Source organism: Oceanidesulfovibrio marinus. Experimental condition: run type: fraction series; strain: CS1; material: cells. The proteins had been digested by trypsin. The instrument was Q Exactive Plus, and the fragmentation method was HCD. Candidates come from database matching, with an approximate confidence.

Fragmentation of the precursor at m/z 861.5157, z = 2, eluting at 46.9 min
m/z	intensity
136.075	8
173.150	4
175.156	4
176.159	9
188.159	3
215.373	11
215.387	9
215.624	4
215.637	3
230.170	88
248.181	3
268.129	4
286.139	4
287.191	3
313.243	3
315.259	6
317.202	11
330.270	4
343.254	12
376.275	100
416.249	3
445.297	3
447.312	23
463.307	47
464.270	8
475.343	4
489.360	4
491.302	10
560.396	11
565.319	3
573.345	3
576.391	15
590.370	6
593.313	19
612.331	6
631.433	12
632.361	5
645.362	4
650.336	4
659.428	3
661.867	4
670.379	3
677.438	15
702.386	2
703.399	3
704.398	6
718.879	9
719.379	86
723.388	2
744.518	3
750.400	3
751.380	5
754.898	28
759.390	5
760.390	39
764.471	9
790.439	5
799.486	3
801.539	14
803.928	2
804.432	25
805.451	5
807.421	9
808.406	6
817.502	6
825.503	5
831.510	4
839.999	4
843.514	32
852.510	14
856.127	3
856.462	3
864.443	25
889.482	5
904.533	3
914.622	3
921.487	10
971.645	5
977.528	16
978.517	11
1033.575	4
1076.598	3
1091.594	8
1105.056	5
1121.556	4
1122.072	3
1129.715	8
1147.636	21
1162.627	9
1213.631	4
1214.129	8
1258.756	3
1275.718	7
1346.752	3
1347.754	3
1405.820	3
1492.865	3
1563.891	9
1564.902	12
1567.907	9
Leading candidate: [TMT6plex]-SFEGTGLGLAIAK[TMT6plex]
Probability correct: 99%
Modifications: a TMT 6/10/11-plex tag on the N-terminus and a TMT 6/10/11-plex tag on K13
Formula: C73[13C]8H134N16[15N]2O22
Explained intensity: 37%
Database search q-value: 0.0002
Neutral mass: 1721.017 Da
Order not shown by the fragments: none
Explained peaks:
- whole tag, 230.170
- b1, 317.202
- y1, 376.275
- y2, 447.312
- b2, 464.270
- y3, 560.396
- a3, 565.319
- b3, 593.313
- y4, 631.433
- b4, 650.336
- a5, 723.388
- y5, 744.518
- b5, 751.380
- y6, 801.539
- b6, 808.406
- precursor-18^2, 852.510
- y7, 914.622
- b7, 921.487
- y8, 971.645
- b8, 978.517
- b9, 1091.594
- y10, 1129.715
- b10, 1162.627
- y11, 1258.756
- b11, 1275.718
- b12, 1346.752
- b12 M+1, 1347.754
- y12, 1405.820